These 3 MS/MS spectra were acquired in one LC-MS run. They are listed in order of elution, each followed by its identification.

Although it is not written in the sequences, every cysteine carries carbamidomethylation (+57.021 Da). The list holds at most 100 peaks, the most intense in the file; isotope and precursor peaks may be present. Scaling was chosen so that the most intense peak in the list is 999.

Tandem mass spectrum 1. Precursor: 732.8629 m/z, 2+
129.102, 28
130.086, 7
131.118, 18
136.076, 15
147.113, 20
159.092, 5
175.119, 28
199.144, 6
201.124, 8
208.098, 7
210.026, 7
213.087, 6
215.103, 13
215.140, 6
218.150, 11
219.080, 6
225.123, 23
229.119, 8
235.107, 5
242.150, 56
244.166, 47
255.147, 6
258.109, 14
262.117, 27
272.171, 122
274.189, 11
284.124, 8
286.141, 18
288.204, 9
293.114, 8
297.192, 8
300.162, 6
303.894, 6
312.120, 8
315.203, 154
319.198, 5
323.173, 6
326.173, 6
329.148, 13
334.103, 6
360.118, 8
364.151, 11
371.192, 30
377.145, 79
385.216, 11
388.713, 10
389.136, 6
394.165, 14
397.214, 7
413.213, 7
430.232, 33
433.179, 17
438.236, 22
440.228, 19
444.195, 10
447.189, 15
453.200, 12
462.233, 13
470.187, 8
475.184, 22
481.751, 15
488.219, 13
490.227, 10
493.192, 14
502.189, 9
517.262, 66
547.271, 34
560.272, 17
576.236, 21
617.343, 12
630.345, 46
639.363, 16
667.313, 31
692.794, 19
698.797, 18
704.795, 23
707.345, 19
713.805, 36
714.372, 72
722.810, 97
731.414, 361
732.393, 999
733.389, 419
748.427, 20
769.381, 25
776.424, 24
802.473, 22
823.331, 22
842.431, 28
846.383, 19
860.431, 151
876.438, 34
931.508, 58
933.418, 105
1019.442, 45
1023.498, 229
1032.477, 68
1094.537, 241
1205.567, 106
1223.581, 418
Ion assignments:
| m/z | ion |
|---|---|
| 147.113 | y1 +K |
| 218.150 | y2 +A |
| 315.203 | y3 +P |
| 430.232 | y4 +D |
| 517.262 | y5 +S |
| 630.345 | y6 +L |
| 860.431 | y8 +ET |
| 1023.498 | y9 +Y |
| 1094.537 | y10 +A |
| 1223.581 | y11 +E |
| 242.150 | b2 +IQ |
| 371.192 | b3 +E |
| 129.102 | y1-H2O |
| 130.086 | y1-NH3 |
| 201.124 | y2-NH3 |
| 297.192 | y3-H2O |
| 714.372 | y7-NH3 |
| 842.431 | y8-H2O |
| 1205.567 | y11-H2O |
| 667.313 | y12-H2O++ |
| 225.123 | b2-NH3 |
| 213.087 | internal-DP |
| 215.140 | internal-TL |
| 235.107 | internal-AY |
| 258.109 | internal-QE |
| 284.124 | internal-DPA |
| 293.114 | internal-YE |
| 329.148 | internal-QEA |
| 364.151 | internal-EAY |
| 493.192 | internal-EAYE |
| 136.076 | imm(Y) |
Top hit: IQEAYETLSDPAK, probability 0.99

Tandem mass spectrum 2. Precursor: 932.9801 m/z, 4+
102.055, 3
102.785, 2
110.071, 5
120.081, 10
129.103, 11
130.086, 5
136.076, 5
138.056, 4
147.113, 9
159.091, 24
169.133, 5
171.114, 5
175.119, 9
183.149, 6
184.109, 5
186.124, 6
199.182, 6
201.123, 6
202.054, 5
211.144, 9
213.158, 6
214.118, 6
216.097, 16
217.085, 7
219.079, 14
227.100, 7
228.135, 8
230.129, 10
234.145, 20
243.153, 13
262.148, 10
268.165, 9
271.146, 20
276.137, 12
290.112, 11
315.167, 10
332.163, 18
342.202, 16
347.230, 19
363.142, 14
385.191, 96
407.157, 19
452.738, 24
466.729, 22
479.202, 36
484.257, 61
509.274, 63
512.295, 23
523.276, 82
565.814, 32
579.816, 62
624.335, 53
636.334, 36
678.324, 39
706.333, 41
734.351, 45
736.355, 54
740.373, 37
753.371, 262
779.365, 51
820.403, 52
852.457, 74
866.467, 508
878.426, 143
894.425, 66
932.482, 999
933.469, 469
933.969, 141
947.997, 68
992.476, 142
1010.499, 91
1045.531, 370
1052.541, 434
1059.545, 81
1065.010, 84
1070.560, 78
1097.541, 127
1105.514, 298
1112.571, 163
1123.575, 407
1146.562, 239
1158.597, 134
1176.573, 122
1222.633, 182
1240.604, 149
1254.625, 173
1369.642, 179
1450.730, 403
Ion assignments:
| m/z | ion |
|---|---|
| 147.113 | y1 +K |
| 234.145 | y2 +S |
| 347.230 | y3 +L |
| 624.335 | y5 +NY |
| 753.371 | y6 +E |
| 866.467 | y7 +L |
| 1052.541 | y8 +W |
| 1123.575 | y9 +A |
| 1222.633 | y10 +V |
| 219.079 | b2 +AM(ox) |
| 332.163 | b3 +L |
| 479.202 | b4 +M(ox) |
| 466.729 | b8++ |
| 1045.531 | b9 +L |
| 523.276 | b9++ |
| 579.816 | b10++ +L |
| 129.103 | y1-H2O |
| 130.086 | y1-NH3 |
| 736.355 | y6-NH3 |
| 268.165 | b3-CH4SO |
| 171.114 | internal-VA |
| 186.124 | internal-NV-CO |
| 201.123 | internal-VT |
| 214.118 | internal-NV |
| 216.097 | internal-TN |
| 227.100 | internal-EP |
| 276.137 | internal-M(ox)K |
| 315.167 | internal-VTN |
| 342.202 | internal-DIL |
| 407.157 | internal-ENY |
| 678.324 | internal-PTNHLD |
| 102.055 | imm(E) |
| 110.071 | imm(H) |
| 136.076 | imm(Y) |
| 159.091 | imm(W) |
Top hit: AM(ox)LM(ox)KPDILLLDEPTNHLDVTNVAWLENYLSK, probability 0.99

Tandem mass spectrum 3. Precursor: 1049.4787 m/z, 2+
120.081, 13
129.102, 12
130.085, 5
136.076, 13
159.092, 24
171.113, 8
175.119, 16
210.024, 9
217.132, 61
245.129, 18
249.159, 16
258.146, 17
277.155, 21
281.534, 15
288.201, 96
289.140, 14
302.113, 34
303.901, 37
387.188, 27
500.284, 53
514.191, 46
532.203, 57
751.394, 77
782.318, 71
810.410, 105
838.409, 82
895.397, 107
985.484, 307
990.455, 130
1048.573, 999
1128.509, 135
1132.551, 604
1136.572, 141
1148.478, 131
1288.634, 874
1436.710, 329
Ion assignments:
| m/z | ion |
|---|---|
| 175.119 | y1 +R |
| 288.201 | y2 +L |
| 500.284 | y4 +PD |
| 751.394 | y6 +NH |
| 838.409 | y7 +S |
| 985.484 | y8 +F |
| 1132.551 | y9 +F |
| 1288.634 | y11 +GV |
| 532.203 | b4 |
| 514.191 | b4-H2O |
| 302.113 | internal-WD |
| 120.081 | imm(F) |
| 159.092 | imm(W) |
Top hit: ETWDMFGVFFSNHPDLR, probability 0.99

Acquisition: Sample from Polytomella sp. SAG 198.80. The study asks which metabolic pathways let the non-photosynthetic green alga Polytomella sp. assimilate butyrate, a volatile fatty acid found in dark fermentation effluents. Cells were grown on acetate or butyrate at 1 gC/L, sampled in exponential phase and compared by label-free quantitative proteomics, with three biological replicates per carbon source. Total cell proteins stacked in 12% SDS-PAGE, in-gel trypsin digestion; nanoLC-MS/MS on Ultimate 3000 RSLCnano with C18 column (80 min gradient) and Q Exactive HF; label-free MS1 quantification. Recorded for this sample: strain: SAG 198.80; material: cells; medium: HAP medium with acetate (1 gC/L); time: exponential growth phase. The proteins were cleaved with trypsin. Measured on Q Exactive HF.